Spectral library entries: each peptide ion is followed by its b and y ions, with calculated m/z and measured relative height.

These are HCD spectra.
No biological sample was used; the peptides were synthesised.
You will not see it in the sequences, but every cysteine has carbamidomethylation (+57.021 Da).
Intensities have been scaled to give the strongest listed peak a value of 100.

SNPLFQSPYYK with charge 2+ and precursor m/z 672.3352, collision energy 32
147.113 / 15 (y1),
202.082 / 57 (b2),
299.135 / 23 (b3),
310.176 / 26 (y2),
412.219 / 8 (b4),
466.729 / 2 (y7^2),
473.239 / 6 (y3),
559.287 / 2 (b5),
570.292 / 62 (y4),
571.798 / 59 (y9^2),
657.324 / 49 (y5),
785.383 / 29 (y6),
932.451 / 100 (y7),
1045.535 / 27 (y8),
1142.588 / 31 (y9)

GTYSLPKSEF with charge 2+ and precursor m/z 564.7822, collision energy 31
159.076 / 9 (b2),
166.086 / 17 (y1),
322.140 / 2 (b3),
360.700 / 2 (y6^2),
382.161 / 1 (y3),
409.172 / 6 (b4),
485.748 / 3 (y8^2),
510.256 / 6 (y4),
522.256 / 2 (b5),
607.309 / 100 (y5),
720.393 / 16 (y6),
807.425 / 18 (y7),
963.478 / 4 (b9),
970.488 / 7 (y8)

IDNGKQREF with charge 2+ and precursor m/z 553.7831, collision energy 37
166.086 / 11 (y1),
229.118 / 17 (b2),
354.195 / 7 (y5^2),
382.706 / 25 (y6^2),
439.728 / 51 (y7^2),
451.230 / 22 (y3),
497.241 / 84 (y8^2),
579.289 / 67 (y4),
707.383 / 20 (y5),
764.405 / 77 (y6),
878.448 / 58 (y7),
993.475 / 100 (y8)

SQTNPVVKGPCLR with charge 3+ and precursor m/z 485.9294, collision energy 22
216.098 / 24 (b2),
301.658 / 2 (y5^2),
317.146 / 3 (b3),
365.705 / 3 (y6^2),
415.239 / 2 (y7^2),
513.300 / 24 (y9^2),
545.286 / 2 (y4),
570.321 / 15 (y10^2),
602.308 / 7 (y5),
620.845 / 100 (y11^2),
684.874 / 1 (y12^2),
726.378 / 1 (b7),
730.403 / 3 (y6),
829.471 / 2 (y7)

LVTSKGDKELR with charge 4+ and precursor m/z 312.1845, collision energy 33
175.119 / 41 (y1),
213.160 / 3 (b2),
273.174 / 2 (y4^2),
288.203 / 54 (y2),
330.687 / 2 (y5^2),
359.198 / 8 (y6^2),
415.243 / 4 (b8^2),
417.246 / 26 (y3),
423.246 / 23 (y7^2),
466.762 / 18 (y8^2),
517.285 / 13 (y9^2),
545.341 / 43 (y4),
660.367 / 15 (y5),
717.389 / 100 (y6),
845.484 / 13 (y7),
932.516 / 2 (y8)

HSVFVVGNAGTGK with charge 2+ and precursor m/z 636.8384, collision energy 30
147.113 / 19 (y1),
204.134 / 22 (y2),
225.098 / 100 (b2),
305.182 / 13 (y3),
324.167 / 34 (b3),
362.203 / 19 (y4),
433.241 / 23 (y5),
471.235 / 26 (b4),
547.283 / 6 (y6),
570.303 / 30 (b5),
604.305 / 49 (y7),
669.372 / 20 (b6),
703.373 / 62 (y8),
726.393 / 5 (b7),
802.442 / 35 (y9),
840.436 / 7 (b8),
911.473 / 7 (b9),
949.510 / 80 (y10),
1048.579 / 63 (y11),
1135.611 / 66 (y12)

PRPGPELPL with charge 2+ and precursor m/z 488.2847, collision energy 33
132.102 / 2 (y1),
229.155 / 100 (y2),
254.161 / 12 (b2),
317.669 / 5 (b6^2),
342.239 / 2 (y3),
351.214 / 1 (b3),
374.211 / 7 (b7^2),
408.235 / 2 (b4),
422.737 / 3 (b8^2),
634.331 / 61 (b6),
722.408 / 1 (y7),
747.415 / 49 (b7)